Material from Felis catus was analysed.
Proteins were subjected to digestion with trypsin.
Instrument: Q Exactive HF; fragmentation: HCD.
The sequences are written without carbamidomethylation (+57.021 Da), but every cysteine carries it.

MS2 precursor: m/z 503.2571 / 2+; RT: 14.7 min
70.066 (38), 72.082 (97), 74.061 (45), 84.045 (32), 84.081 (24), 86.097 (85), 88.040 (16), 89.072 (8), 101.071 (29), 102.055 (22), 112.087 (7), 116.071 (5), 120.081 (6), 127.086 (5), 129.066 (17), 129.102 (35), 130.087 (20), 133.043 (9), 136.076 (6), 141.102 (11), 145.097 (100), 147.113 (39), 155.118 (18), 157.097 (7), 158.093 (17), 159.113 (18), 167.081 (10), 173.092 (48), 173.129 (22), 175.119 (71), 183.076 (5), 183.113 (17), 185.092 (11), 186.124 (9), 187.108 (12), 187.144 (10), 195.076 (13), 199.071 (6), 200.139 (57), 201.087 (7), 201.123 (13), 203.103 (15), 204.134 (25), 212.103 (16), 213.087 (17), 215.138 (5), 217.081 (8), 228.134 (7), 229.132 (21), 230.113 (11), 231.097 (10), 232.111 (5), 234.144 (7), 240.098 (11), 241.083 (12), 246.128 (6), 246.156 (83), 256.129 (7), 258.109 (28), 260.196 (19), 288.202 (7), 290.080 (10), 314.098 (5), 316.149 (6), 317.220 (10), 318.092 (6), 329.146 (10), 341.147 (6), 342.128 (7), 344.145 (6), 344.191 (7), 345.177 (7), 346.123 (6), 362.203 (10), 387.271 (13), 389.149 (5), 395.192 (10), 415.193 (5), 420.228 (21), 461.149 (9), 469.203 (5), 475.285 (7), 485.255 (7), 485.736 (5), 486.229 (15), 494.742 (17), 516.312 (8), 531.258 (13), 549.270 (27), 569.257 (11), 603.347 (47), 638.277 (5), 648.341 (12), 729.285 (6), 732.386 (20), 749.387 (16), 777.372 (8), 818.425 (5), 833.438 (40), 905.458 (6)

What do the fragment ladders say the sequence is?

The precursor, m/z 503.2571 with charge state 2+, has neutral mass 1004.500 Da.

y series, read from the C-terminus, beginning at water plus a proton (19.018):
y1 175.119: +156.101 = R
y2 288.202: +113.083 = L/I
y3 387.271: +99.069 = V
y4 516.312: +129.041 = E
y5 603.347: +87.035 = S
y6 732.386: +129.039 = E
y7 833.438: +101.052 = T
Last y -> MH+ (whole peptide): 172.07 = perhaps A + T (order unknown)

Together the steps give (172.07 Da)TESEVLR, with each open stretch written as its mass. Any L could be I.

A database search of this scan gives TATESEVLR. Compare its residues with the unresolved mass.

TA accounts for the 172.07 gap (calc. 172.085).
Calculated mass 1004.514 Da; observed 1004.500 Da.

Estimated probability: 90%
Labelled peaks: 175.119 y(1), 288.202 y(2), 387.271 y(3), 516.312 y(4), 603.347 y(5), 732.386 y(6), 833.438 y(7), 173.092 b(2), 158.093 y(1)-NH3, 256.129 b(3)-H2O, 74.061 a(1), 145.097 a(2), 316.149 internal-SEV, 346.123 internal-ESE, 72.082 imm(V), 84.045 imm(E-H2O), 86.097 imm(L/I), 102.055 imm(E), 112.087 imm(R-NH3)